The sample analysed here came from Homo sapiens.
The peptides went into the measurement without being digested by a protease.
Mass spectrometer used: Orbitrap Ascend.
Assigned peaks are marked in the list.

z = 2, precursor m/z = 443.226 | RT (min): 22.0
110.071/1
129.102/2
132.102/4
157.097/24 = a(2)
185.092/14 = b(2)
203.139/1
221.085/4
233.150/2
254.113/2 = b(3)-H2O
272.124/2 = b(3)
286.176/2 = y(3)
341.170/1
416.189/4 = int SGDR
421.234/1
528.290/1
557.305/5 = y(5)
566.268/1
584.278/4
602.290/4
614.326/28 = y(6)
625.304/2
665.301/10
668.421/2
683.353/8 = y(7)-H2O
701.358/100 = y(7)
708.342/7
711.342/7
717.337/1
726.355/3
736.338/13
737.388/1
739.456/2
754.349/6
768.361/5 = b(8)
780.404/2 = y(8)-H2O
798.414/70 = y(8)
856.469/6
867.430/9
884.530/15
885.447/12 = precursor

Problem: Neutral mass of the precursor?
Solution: 884.437 Da, found by subtracting 1.00728 from the m/z and multiplying the difference by 2.

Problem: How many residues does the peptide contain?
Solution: Peptide length = 9 residues.

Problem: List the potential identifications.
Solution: SPSGDRPAV
Estimated confidence: 99%

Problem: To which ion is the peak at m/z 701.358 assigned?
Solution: It is y(7) at m/z 701.358: the last 7 residues (SGDRPAV), charge 1+.

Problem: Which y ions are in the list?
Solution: y3, y5, y6, y7 and y8.